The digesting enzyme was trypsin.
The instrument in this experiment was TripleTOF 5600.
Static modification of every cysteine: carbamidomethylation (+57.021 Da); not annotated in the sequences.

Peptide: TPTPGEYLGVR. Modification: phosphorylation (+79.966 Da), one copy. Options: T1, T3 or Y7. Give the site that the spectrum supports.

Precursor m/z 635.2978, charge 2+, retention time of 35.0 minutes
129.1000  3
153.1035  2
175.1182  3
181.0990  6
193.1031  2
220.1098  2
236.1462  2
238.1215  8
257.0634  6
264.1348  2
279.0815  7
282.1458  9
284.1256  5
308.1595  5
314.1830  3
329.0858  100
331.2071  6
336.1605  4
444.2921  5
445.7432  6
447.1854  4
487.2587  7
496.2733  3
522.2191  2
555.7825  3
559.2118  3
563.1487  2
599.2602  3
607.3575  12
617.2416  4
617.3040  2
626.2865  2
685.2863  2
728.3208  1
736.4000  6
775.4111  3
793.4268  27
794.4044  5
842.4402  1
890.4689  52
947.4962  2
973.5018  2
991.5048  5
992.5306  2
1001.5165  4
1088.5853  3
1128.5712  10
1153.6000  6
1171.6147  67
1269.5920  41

The peptide is T[Phospho]PTPGEYLGVR; the site is T1. When tested against y9++ at 496.2733, y9 at 991.5048 and y10 at 1088.5853, the placement at T1 holds and the placement at T3 does not. Checked against y5 at 607.3575, y7 at 793.4268 and y8 at 890.4689: T1 fits, no fit for Y7.

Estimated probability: 90%
Also possible: TPT[Phospho]PGEYLGVR (confidence 5%)
Explained peaks (top candidate):
175.1182: y1
181.0990: b2-H3PO4
282.1458: b3-H3PO4
284.1256: int. PGE
314.1830: y3-NH3
331.2071: y3
444.2921: y4
445.7432: y8++
447.1854: int. PGEY
487.2587: y9-H2O++
496.2733: y9++
607.3575: y5
626.2865: precursor-H2O++
728.3208: b7-H3PO4
736.4000: y6
775.4111: y7-H2O
793.4268: y7
890.4689: y8
973.5018: y9-H2O
991.5048: y9
1088.5853: y10
1269.5920: precursor